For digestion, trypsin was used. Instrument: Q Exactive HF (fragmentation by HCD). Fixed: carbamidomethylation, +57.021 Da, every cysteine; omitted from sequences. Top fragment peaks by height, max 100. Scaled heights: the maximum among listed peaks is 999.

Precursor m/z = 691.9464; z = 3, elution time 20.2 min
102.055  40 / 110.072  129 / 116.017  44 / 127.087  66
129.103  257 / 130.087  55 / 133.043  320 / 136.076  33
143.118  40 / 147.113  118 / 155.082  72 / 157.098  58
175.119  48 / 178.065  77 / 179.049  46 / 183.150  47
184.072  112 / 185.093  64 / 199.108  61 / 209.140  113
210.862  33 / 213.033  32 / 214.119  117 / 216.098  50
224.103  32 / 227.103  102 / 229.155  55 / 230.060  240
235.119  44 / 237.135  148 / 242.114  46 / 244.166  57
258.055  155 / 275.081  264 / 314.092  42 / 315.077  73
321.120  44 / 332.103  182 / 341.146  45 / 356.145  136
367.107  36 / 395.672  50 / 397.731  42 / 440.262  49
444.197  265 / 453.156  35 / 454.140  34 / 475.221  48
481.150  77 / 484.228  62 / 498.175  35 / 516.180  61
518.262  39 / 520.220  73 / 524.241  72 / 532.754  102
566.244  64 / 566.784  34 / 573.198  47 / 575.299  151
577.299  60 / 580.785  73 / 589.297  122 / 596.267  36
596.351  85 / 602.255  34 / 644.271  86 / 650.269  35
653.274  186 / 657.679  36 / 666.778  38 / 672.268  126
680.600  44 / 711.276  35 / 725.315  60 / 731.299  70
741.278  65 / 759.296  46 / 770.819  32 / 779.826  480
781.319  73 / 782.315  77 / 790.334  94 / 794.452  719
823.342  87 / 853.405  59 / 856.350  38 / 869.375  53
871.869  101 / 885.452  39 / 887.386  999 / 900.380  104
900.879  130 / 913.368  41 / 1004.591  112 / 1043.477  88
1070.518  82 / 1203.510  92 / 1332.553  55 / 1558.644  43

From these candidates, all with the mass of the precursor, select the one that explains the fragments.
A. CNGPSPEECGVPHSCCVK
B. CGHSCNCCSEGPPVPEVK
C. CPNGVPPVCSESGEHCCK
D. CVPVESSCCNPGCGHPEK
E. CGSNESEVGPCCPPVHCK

CNGPSPEECGVPHSCCVK (A).

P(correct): 0.99
Fragment ions:
y1: 147.113
y4: 566.244
y5: 653.274
y6: 790.334
y6++: 395.672
y7: 887.386
y7++: 444.197
y9: 1043.477
y10: 1203.510
y10++: 602.255
y11: 1332.553
y11++: 666.778
y12++: 731.299
y13: 1558.644
y13++: 779.826
y14++: 823.342
y15++: 871.869
y16++: 900.380
b2: 275.081
b3: 332.103
b13++: 711.276
y1-H2O: 129.103
y1-NH3: 130.087
y2-NH3: 229.155
y7-H2O: 869.375
y13-H2O++: 770.819
b2-NH3: 258.055
b3-H2O: 314.092
b3-NH3: 315.077
b5-H2O: 498.175
a1: 133.043
int. GP-CO: 127.087
int. GP: 155.082
int. GV: 157.098
int. PS: 185.093
int. PE-CO: 199.108
int. GPS-H2O: 224.103
int. PE: 227.103
int. PH: 235.119
int. GPS: 242.114
int. PEE: 356.145
int. PEECG: 573.198
int. PEECGV: 672.268
int. PHSCCV: 741.278
immonium E: 102.055
immonium H: 110.072
y16++ 13C: 900.879